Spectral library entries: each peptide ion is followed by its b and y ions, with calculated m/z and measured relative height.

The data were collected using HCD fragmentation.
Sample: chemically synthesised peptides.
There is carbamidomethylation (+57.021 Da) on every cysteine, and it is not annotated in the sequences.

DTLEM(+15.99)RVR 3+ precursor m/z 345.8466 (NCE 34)
175.119, int 72 y1
215.648, int 11 y3++
217.082, int 22 b2
274.187, int 18 y2
289.166, int 54 y4++
353.687, int 97 y5++
410.229, int 100 y6++
430.288, int 2 y3
460.753, int 11 y7++

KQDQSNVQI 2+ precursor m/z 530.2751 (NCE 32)
132.102, int 25 y1
250.627, int 2 b4++
257.161, int 5 b2
260.160, int 23 y2
294.143, int 4 b5++
351.164, int 12 b6++
359.229, int 2 y3
372.188, int 8 b3
400.698, int 23 b7++
500.246, int 17 b4
587.278, int 14 b5
701.321, int 100 b6
800.390, int 62 b7
928.448, int 14 b8

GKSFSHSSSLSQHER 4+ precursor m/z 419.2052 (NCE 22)
186.124, int 12 b2
221.114, int 4 y3++
304.162, int 3 y2
322.661, int 7 b6++
366.177, int 5 b7++
389.855, int 6 y10+++
441.220, int 8 y3
467.888, int 3 y12+++
472.233, int 8 y8++
496.899, int 100 y13+++
507.256, int 6 b5
509.751, int 3 b10++
515.749, int 20 y9++
553.267, int 4 b11++
584.279, int 3 y10++
627.795, int 6 y11++
656.311, int 3 y5